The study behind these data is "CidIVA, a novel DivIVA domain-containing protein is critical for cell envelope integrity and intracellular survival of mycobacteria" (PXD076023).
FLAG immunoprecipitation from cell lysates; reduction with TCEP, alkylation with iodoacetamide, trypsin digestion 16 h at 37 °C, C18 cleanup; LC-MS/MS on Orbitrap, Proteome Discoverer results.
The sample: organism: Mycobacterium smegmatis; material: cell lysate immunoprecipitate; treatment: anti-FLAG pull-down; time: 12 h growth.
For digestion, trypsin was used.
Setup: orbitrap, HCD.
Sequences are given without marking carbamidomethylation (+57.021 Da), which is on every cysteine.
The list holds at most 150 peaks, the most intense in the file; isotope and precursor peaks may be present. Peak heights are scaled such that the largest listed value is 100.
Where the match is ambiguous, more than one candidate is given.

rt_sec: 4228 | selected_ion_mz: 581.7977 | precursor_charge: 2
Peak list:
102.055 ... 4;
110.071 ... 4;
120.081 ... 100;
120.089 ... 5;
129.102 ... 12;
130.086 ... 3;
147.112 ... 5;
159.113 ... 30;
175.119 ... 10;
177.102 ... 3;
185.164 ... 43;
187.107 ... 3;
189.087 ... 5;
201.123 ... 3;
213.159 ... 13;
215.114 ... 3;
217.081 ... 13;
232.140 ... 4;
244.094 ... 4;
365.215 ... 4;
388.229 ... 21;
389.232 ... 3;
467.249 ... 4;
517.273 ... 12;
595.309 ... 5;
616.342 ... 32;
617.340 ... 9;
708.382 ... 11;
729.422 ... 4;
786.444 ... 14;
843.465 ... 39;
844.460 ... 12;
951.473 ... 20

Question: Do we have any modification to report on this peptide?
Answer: No, none to report.

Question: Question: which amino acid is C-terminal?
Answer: R (arginine).

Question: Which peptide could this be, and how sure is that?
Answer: {"DGFGGIVEGVGR": "99%"}

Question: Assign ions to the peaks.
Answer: 175.119 is y1, 232.140 is y2, 388.229 is y4, 517.273 is y5, 616.342 is y6, 729.422 is y7, 365.215 is y7^2+, 786.444 is y8, 843.465 is y9, 215.114 is y2-NH3, 185.164 is int IV-CO, 213.159 is int IV, 102.055 is imm. E, 120.081 is imm. F, 389.232 is y4 isotope, 617.340 is y6 isotope

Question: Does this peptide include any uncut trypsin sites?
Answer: Count: 0.

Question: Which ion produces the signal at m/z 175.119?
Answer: At m/z 175.119 the ion is y1, which denotes the last residue (R), charge 1+.

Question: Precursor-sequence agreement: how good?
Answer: Calc. m/z 581.7962, error +2.6 ppm.